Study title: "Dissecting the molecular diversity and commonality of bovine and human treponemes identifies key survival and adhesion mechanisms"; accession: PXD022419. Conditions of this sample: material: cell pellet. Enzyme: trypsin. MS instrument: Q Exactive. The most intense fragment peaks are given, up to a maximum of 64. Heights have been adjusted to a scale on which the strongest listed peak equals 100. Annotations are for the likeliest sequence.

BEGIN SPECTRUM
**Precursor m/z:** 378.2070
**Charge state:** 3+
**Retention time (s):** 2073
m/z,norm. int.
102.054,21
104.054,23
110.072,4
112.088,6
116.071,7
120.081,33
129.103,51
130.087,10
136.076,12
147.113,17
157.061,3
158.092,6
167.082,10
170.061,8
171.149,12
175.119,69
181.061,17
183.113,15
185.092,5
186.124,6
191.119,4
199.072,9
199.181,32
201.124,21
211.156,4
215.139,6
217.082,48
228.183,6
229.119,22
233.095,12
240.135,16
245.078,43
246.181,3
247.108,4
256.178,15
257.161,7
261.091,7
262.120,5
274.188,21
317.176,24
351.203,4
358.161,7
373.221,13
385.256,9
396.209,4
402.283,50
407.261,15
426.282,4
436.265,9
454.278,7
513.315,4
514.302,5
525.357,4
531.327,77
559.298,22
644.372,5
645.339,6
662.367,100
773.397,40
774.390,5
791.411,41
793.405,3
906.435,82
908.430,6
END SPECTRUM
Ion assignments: 175.119: y1, 274.188: y2, 402.283: y3, 531.327: y4, 662.367: y5, 791.411: y6, 396.209: y6++, 906.435: y7, 158.092: y1-NH3, 256.178: y2-H2O, 257.161: y2-NH3, 385.256: y3-NH3, 513.315: y4-H2O, 514.302: y4-NH3, 645.339: y5-NH3, 773.397: y6-H2O, 774.390: y6-NH3, 199.181: a2, 201.124: LD-CO internal, 217.082: DE-CO internal, 229.119: LD internal, 233.095: EM-CO internal, 245.078: DE internal, 261.091: EM internal, 358.161: LDE internal, 102.054: imm E, 104.054: imm M, 112.088: imm R-NH3
Rank 1: LLDEMEKVR
Match probability: 99%
Chemical formula: C48H85N13O16S
Precursor mass error: +3.0 ppm
Matched intensity: 67%
Bonds covered: 7 of 8
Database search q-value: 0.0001
Order not fixed by the main ion series: none